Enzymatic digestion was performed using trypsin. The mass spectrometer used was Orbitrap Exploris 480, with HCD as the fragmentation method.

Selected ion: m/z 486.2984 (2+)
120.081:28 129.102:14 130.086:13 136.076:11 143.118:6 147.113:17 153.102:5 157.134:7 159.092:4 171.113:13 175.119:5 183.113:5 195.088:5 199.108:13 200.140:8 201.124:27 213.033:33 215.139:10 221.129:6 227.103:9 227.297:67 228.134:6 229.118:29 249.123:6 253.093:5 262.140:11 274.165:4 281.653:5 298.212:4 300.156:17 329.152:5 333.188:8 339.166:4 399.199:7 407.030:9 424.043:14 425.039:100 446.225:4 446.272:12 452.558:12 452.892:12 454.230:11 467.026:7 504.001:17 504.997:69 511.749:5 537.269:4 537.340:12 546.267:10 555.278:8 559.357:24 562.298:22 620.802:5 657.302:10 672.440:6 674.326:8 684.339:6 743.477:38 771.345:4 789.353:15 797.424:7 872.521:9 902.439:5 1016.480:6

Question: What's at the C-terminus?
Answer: R = arginine.

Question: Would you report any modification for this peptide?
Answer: No, none to report.

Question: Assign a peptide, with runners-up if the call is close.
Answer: VEAILLASR
Chance of being right: 99%

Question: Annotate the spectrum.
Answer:
* 175.119 = y1
* 201.124 = a2
* 229.118 = b2
* 300.156 = b3
* 333.188 = y3
* 446.272 = y4
* 559.357 = y5
* 672.440 = y6
* 743.477 = y7
* 872.521 = y8
Apparently also in the isolation window: TPELNLDQFHDK/3 at m/z 486.24, with y1 147.113, b2 199.108, y2 262.140, y3 399.199, y4 546.267, b5 555.278, y5 674.326, y6 789.353, y7 902.439, y8 1016.480